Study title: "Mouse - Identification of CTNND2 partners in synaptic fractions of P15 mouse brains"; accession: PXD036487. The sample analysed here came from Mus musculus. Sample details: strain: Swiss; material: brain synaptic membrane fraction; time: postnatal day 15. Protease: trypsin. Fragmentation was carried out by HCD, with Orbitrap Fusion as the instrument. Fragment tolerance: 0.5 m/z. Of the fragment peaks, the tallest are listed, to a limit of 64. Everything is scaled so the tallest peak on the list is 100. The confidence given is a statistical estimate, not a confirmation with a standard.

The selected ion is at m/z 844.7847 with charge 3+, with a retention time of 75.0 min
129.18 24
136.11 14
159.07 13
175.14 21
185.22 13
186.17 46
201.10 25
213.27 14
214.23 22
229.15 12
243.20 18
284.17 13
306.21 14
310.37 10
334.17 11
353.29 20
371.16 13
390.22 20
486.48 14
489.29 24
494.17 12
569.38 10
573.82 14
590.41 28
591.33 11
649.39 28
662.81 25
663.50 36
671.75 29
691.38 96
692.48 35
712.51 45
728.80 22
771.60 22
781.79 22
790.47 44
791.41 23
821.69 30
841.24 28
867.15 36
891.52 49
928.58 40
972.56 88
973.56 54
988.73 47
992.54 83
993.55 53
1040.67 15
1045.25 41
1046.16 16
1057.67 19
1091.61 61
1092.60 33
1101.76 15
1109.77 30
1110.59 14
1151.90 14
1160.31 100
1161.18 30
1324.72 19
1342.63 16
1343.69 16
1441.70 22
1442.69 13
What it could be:
1. IELDRTIMPDGTVVTTVTTVQSR: 99%
Modifications: none; Elemental formula: C107H186N30O38S; Calculated monoisotopic mass: 2531.3265 Da; Precursor error: +2.3 ppm; Cleavages seen: 12 of 22; Order not shown by the fragments: I1-E2, L3-M8, P9-T12, Q21-S22
Peak labels:
691.38: y6
972.56: b8
992.54: y9
1091.61: y10
973.56: b8 M+1
993.55: y9 M+1
891.52: y8
712.51: b13-H2O²⁺
790.47: y7
692.48: y6 M+1
1092.60: y10 M+1
821.69: b15²⁺
671.75: b12²⁺
590.41: y5
662.81: b12-H2O²⁺
489.29: y4
791.41: y7 M+1
1441.70: b13
175.14: y1
390.22: y3
243.20: b2
1342.63: b12
1343.69: b12 M+1
1442.69: b13 M+1
591.33: y5 M+1